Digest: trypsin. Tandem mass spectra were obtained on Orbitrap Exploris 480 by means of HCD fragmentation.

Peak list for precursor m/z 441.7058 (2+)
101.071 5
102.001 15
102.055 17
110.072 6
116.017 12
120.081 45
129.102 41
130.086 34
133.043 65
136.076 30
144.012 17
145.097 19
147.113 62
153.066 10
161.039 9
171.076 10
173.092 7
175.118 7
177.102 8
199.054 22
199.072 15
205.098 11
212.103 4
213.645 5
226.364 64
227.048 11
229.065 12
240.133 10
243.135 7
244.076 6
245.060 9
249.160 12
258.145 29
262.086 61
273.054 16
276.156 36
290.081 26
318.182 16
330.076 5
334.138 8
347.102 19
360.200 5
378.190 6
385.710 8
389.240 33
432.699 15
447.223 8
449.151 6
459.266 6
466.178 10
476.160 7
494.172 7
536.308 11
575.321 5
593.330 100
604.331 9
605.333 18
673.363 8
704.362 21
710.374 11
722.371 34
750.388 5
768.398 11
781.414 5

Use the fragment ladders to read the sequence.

The neutral mass is 881.397 Da for the 2+ precursor at m/z 441.7058.

y ions in order from the C-terminus, measured from water plus a proton (19.018):
y1 147.113: +128.095 = K
y2 276.156: +129.043 = E
y3 389.240: +113.084 = L/I
y4 536.308: +147.068 = F
y5 593.330: +57.022 = G
y6 722.371: +129.041 = E
The whole peptide (MH+) lies 160.03 above the last y ion, matching C(+57.02)

b series (read from the N-terminus; start 1.007, a proton):
b2 290.081: +289.074 = a gap that fits C(+57.02) + E (order open)
b3 347.102: +57.021 = G
b4 494.172: +147.070 = F
Subtracting water and the last b ion from MH+: 370.22 = a stretch of undetermined residues

Match = C[+57.0215]EGFLEK, mass (calc.) = 881.395 Da. The steps do not tell L from I, so the letters chosen there are not shown by the ladders.

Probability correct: 99%
Matched peaks: 102.055: imm(E) | 120.081: imm(F) | 129.102: y1-H2O | 130.086: y1-NH3 | 133.043: a1 | 147.113: y1 | 177.102: int. GF-CO | 205.098: int. GF | 243.135: int. LE | 258.145: y2-H2O | 262.086: a2 | 276.156: y2 | 290.081: b2 | 318.182: int. GFL | 334.138: int. EGF | 347.102: b3 | 389.240: y3 | 432.699: p-H2O++ | 447.223: int. EGFL | 466.178: a4 | 476.160: b4-H2O | 494.172: b4 | 536.308: y4 | 575.321: y5-H2O | 593.330: y5 | 704.362: y6-H2O | 722.371: y6